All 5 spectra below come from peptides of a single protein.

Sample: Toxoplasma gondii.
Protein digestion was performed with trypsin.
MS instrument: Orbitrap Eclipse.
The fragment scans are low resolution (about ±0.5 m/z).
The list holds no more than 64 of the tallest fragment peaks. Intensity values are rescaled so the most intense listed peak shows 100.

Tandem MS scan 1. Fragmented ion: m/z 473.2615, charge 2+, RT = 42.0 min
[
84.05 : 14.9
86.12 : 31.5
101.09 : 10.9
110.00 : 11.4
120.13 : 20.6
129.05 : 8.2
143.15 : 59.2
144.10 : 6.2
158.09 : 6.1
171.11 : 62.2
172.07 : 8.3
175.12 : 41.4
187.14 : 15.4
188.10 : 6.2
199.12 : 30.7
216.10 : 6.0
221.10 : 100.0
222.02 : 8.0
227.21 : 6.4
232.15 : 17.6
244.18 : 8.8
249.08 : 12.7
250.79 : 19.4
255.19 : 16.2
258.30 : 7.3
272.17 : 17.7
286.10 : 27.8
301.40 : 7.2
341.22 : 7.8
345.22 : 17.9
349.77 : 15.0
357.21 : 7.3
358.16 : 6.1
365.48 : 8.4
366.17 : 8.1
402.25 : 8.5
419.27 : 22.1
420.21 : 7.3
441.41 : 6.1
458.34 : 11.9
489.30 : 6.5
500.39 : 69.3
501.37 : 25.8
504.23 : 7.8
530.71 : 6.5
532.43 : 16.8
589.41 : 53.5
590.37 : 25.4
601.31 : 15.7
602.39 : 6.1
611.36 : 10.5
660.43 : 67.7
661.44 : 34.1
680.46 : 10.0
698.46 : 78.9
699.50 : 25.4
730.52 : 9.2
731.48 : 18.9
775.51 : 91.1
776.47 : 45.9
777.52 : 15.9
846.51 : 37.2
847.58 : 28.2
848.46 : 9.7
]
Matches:
* VADAGLFPR: 0.99
Fragment matches: 175.12 y1 | 272.17 y2 | 419.27 y3 | 532.43 y4 | 589.41 y5 | 660.43 y6 | 775.51 y7 | 846.51 y8 | 171.11 b2 | 286.10 b3 | 357.21 b4 | 158.09 y1-17 | 255.19 y2-17 | 402.25 y3-17 | 143.15 a2 | 86.12 immonium L/I | 120.13 immonium F | 420.21 y3 M+1 | 590.37 y5 M+1 | 661.44 y6 M+1 | 776.47 y7 M+1

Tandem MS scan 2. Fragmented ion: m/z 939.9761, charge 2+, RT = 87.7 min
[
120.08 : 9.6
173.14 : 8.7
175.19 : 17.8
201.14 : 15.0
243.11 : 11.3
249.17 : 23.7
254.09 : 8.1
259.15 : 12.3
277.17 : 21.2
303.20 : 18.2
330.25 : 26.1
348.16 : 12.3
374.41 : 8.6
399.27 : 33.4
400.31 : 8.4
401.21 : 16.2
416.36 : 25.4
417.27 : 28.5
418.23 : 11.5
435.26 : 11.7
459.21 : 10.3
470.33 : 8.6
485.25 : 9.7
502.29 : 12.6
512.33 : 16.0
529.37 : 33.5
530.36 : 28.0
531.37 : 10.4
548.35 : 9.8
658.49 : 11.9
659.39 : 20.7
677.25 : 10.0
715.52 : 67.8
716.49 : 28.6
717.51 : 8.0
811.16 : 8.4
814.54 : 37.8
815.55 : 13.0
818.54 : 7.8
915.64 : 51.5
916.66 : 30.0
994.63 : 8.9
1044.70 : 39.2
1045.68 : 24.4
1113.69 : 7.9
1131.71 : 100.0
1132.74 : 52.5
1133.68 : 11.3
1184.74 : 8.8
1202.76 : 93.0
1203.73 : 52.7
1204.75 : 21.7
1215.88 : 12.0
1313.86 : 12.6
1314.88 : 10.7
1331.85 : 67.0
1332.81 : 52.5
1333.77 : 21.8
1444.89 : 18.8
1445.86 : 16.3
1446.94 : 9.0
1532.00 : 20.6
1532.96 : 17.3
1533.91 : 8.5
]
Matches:
* EFASLEASETVGELLQR: 0.99
Fragment matches: 175.19 y1 | 303.20 y2 | 416.36 y3 | 529.37 y4 | 658.49 y5 | 715.52 y6 | 814.54 y7 | 915.64 y8 | 1044.70 y9 | 1131.71 y10 | 1202.76 y11 | 1331.85 y12 | 1444.89 y13 | 1532.00 y14 | 277.17 b2 | 348.16 b3 | 435.26 b4 | 548.35 b5 | 512.33 y4-17 | 1113.69 y10-18 | 1184.74 y11-18 | 1313.86 y12-18 | 259.15 b2-18 | 330.25 b3-18 | 417.27 b4-18 | 659.39 b6-18 | 818.54 b8-17 | 249.17 a2 | 120.08 immonium F | 716.49 y6 M+1 | 815.55 y7 M+1 | 916.66 y8 M+1 | 1045.68 y9 M+1 | 1132.74 y10 M+1 | 1203.73 y11 M+1 | 1314.88 y12-18 M+1 | 1332.81 y12 M+1 | 1445.86 y13 M+1 | 1532.96 y14 M+1

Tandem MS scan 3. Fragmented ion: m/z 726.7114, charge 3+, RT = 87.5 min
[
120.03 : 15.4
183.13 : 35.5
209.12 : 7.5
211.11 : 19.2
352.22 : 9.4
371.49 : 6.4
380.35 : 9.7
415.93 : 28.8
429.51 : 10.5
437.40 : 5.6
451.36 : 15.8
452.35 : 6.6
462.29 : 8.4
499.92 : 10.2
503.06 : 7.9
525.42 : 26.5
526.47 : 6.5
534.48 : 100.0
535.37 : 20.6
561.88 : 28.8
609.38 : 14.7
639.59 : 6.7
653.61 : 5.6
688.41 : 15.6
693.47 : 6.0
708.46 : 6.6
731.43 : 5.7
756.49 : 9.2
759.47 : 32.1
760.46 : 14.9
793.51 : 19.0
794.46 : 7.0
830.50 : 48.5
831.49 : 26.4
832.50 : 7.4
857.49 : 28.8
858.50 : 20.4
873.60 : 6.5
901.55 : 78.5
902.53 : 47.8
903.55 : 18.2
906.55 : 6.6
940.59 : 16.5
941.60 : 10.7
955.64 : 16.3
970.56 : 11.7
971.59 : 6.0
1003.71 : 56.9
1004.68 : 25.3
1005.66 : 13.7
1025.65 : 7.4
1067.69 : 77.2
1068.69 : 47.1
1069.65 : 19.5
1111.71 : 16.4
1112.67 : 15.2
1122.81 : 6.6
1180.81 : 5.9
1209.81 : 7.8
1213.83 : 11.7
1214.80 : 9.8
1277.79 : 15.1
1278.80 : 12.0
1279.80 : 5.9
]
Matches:
* AHFQGFAAAPLPLTM[+15.9949]FSLSR: 0.99
Fragment matches: 462.29 y4 | 609.38 y5 | 756.49 y6 | 857.49 y7 | 429.51 y7^2 | 970.56 y8 | 1067.69 y9 | 534.48 y9^2 | 1180.81 y10 | 1277.79 y11 | 639.59 y11^2 | 209.12 b2 | 688.41 b6 | 759.47 b7 | 380.35 b7^2 | 830.50 b8 | 415.93 b8^2 | 901.55 b9 | 451.36 b9^2 | 499.92 b10^2 | 1111.71 b11 | 731.43 a7 | 873.60 a9 | 760.46 b7 M+1 | 831.49 b8 M+1 | 858.50 y7 M+1 | 971.59 y8 M+1 | 1068.69 y9 M+1 | 1278.80 y11 M+1

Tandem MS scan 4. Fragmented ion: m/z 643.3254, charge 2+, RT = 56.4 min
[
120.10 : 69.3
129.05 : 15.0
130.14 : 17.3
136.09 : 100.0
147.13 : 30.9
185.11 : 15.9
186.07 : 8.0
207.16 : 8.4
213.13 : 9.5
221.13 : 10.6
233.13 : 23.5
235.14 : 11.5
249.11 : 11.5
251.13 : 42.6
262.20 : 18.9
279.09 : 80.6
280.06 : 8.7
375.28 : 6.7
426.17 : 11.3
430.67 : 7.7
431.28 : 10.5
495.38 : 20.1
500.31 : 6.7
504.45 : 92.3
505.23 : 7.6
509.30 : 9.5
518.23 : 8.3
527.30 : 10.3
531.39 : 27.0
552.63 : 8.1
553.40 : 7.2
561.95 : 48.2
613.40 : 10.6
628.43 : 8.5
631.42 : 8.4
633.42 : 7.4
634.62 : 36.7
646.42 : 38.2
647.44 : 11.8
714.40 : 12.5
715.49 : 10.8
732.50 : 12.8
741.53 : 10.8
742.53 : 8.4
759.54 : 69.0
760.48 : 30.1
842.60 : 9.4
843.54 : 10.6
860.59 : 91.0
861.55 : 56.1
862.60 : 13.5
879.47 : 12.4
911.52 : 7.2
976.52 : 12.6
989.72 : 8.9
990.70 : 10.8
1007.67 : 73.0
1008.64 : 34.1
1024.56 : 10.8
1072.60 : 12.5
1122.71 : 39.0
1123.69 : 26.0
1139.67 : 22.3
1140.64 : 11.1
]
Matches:
* YDFTLDRLDK: 0.99
Fragment matches: 147.13 y1 | 262.20 y2 | 375.28 y3 | 531.39 y4 | 646.42 y5 | 759.54 y6 | 860.59 y7 | 430.67 y7^2 | 1007.67 y8 | 504.45 y8^2 | 1122.71 y9 | 561.95 y9^2 | 279.09 b2 | 426.17 b3 | 527.30 b4 | 911.52 b7 | 1024.56 b8 | 1139.67 b9 | 130.14 y1-17 | 628.43 y5-18 | 741.53 y6-18 | 842.60 y7-18 | 843.54 y7-17 | 509.30 b4-18 | 251.13 a2 | 634.62 prec-18^2 | 120.10 immonium F | 647.44 y5 M+1 | 760.48 y6 M+1 | 861.55 y7 M+1 | 1008.64 y8 M+1 | 1123.69 y9 M+1 | 1140.64 b9 M+1

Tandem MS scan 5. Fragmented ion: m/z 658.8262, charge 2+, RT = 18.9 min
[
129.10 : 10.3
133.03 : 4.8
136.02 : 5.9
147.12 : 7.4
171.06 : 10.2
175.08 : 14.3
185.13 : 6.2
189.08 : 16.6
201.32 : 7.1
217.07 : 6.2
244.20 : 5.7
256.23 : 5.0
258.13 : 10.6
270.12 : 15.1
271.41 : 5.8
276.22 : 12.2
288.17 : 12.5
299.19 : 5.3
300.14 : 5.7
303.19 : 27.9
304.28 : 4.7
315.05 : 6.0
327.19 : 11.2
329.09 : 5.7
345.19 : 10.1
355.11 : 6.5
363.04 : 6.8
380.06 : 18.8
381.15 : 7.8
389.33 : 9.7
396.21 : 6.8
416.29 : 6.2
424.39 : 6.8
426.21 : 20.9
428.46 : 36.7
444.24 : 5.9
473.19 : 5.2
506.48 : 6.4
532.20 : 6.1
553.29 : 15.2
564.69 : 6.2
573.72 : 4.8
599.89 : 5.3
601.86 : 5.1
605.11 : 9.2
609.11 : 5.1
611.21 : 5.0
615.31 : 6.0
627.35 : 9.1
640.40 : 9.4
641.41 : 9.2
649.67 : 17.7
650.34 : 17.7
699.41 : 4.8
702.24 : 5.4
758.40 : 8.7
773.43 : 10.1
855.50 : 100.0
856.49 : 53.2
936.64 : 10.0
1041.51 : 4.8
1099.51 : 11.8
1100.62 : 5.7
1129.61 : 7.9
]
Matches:
* TSSSVPPSVGDQR: 0.99
Fragment matches: 175.08 y1 | 303.19 y2 | 758.40 y7 | 855.50 y8 | 428.46 y8^2 | 1041.51 y10 | 189.08 b2 | 276.22 b3 | 363.04 b4 | 171.06 b2-18 | 258.13 b3-18 | 345.19 b4-18 | 444.24 b5-18 | 649.67 prec-18^2 | 856.49 y8 M+1

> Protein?
Bacterial surface antigen (D15) domain-containing protein (TGME49_205570, A0A125YGM2).

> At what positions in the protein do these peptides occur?
EFASLEASETVGELLQR (58-74), YDFTLDRLDK (306-315), VADAGLFPR (349-357), AHFQGFAAAPLPLTMFSLSR (380-399), TSSSVPPSVGDQR (526-538).

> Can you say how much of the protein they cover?
11% coverage, from 69 of 644 residues.